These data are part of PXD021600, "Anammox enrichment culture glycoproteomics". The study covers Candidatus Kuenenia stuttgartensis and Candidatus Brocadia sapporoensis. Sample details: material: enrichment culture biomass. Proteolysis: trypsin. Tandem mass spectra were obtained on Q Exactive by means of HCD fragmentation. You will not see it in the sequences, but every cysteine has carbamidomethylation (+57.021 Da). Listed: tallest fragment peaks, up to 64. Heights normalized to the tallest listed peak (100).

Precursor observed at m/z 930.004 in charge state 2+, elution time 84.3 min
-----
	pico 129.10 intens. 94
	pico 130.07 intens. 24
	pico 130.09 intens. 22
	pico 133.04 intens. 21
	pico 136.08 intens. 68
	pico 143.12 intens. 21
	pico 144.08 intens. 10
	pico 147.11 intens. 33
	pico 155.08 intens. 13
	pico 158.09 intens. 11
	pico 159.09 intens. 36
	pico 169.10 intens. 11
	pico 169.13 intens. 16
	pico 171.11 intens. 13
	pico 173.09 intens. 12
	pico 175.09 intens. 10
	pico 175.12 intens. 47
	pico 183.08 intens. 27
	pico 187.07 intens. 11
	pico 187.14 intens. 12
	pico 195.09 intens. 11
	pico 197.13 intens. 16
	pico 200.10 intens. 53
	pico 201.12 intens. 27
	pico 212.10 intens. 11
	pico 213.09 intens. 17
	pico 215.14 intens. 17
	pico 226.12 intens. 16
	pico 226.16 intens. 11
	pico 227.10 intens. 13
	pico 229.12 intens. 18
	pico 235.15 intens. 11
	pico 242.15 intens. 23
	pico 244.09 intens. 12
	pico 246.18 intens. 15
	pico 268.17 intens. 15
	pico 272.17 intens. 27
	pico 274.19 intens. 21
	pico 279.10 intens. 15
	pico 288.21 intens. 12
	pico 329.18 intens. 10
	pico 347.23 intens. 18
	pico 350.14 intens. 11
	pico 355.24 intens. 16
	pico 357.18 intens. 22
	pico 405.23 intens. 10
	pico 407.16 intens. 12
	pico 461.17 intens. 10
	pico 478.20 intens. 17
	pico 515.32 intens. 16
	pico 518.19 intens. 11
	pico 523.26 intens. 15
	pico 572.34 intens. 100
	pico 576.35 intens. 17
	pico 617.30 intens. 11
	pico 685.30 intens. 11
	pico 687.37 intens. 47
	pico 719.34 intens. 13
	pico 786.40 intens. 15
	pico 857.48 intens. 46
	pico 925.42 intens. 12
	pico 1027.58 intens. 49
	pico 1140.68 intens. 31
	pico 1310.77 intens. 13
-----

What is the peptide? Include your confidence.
{"AQYDAGLIVAGIN(+0.98)GPATVK": "confident"}

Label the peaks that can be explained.
* 147.11 = y1
* 246.18 = y2
* 347.23 = y3
* 515.32 = y5
* 572.34 = y6
* 687.37 = y7
* 857.48 = y9
* 1027.58 = y11
* 1140.68 = y12
* 1310.77 = y14
* 200.10 = b2
* 478.20 = b4
* 719.34 = b7
* 129.10 = y1-H2O
* 130.09 = y1-NH3
* 183.08 = b2-NH3
* 461.17 = b4-NH3
* 143.12 = int. GL-CO
* 155.08 = int. GP
* 169.10 = int. PA
* 171.11 = int. GL
* 173.09 = int. AT
* 187.07 = int. DA
* 201.12 = int. TV
* 226.12 = int. GPA
* 229.12 = int. IN(+0.98)
* 242.15 = int. AGL
* 244.09 = int. DAG
* 279.10 = int. YD
* 350.14 = int. YDA
* 355.24 = int. AGLI
* 357.18 = int. DAGL
* 407.16 = int. QYD
* 136.08 = Y immonium

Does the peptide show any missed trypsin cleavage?
It has none.

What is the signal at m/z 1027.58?
m/z 1027.58 = y11; the last 11 residues (VAGINGPATVK), charge 1+.

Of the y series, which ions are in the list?
y1, y2, y3, y5, y6, y7, y9, y11, y12 and y14.

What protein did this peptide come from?
Hypothetical (Triheme) protein (KsCSTR_28140, Q1Q0T9, Kuenenia stuttgartiensis), residues 144 to 162.